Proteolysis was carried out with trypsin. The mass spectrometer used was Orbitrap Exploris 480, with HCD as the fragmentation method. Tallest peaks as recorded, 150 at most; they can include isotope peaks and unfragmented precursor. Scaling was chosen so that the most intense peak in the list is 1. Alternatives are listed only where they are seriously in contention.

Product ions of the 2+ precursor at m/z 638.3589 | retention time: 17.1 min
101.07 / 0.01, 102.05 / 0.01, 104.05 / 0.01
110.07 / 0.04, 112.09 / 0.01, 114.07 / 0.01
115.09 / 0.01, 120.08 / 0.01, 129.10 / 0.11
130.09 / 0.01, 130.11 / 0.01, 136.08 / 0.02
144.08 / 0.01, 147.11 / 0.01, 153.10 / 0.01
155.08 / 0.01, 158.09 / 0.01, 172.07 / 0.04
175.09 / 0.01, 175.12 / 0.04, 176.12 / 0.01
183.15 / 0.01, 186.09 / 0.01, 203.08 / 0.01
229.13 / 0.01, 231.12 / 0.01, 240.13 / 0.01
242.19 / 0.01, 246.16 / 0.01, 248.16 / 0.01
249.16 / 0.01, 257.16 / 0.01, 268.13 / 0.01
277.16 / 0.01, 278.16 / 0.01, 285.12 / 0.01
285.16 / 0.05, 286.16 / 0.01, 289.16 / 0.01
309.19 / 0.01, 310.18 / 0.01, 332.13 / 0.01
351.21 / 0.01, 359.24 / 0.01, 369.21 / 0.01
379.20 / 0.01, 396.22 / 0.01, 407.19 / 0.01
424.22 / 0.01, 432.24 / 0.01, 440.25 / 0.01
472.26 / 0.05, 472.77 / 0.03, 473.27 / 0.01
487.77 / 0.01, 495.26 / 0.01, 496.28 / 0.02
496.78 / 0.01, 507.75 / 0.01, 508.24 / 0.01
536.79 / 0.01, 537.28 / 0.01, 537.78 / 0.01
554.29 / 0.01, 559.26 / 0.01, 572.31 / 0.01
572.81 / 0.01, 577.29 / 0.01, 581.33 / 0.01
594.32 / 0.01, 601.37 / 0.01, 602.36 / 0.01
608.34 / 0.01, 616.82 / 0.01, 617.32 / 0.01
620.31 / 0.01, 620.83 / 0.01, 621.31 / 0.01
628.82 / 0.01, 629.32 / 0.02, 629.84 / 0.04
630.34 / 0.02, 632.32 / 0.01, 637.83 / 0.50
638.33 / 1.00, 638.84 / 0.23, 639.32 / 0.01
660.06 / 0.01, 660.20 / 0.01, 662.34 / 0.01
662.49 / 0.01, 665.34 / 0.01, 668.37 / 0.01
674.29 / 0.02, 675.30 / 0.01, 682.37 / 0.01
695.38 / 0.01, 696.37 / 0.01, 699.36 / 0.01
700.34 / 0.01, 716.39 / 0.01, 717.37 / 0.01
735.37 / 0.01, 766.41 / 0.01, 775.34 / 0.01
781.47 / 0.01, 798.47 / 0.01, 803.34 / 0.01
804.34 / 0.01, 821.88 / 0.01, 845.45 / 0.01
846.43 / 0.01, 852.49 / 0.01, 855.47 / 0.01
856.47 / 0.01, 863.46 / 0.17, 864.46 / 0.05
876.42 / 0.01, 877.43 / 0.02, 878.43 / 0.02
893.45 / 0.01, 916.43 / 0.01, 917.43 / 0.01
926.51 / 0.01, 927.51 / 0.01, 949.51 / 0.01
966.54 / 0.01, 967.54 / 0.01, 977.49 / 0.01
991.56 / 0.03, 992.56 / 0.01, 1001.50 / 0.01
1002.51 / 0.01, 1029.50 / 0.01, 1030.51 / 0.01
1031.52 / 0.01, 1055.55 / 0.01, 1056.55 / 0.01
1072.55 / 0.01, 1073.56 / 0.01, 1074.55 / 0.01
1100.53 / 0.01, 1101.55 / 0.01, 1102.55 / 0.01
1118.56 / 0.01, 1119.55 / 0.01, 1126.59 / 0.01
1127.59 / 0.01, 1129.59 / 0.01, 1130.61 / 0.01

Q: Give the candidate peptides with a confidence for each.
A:
* NGLKPASIANYK [almost certain]

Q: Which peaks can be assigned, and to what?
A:
- 147.11: y1
- 310.18: y2
- 424.22: y3
- 495.26: y4
- 608.34: y5
- 695.38: y6
- 766.41: y7
- 863.46: y8
- 432.24: y8(2+)
- 991.56: y9
- 496.28: y9(2+)
- 172.07: b2
- 285.16: b3
- 581.33: b6
- 668.37: b7
- 852.49: b9
- 966.54: b10
- 1129.59: b11
- 129.10: y1-H2O
- 130.09: y1-NH3
- 407.19: y3-NH3
- 845.45: y8-H2O
- 846.43: y8-NH3
- 487.77: y9-NH3(2+)
- 268.13: b3-NH3
- 396.22: b4-NH3
- 949.51: b10-NH3
- 144.08: a2
- 257.16: a3
- 629.84: precursor-NH3(2+)
- 158.09: internal AN-CO
- 186.09: internal AN
- 242.19: internal LK
- 369.21: internal PASI
- 440.25: internal PASIA
- 554.29: internal PASIAN
- 136.08: imm. Y
- 130.11: y1-H2O M+1
- 286.16: b3 M+1
- 496.78: y9(2+) M+1
- 630.34: precursor-NH3(2+) M+1
- 864.46: y8 M+1
- 967.54: b10 M+1
- 992.56: y9 M+1
Probable second peptide in the scan: MAEARDELLAR (2+, m/z 637.83): y1 175.12, b2 203.08, y2 246.16, b3 332.13, y3 359.24, b5 559.26, y5 601.37, b6 674.29, y6 716.39, b7 803.34, b9 1029.50, b10 1100.53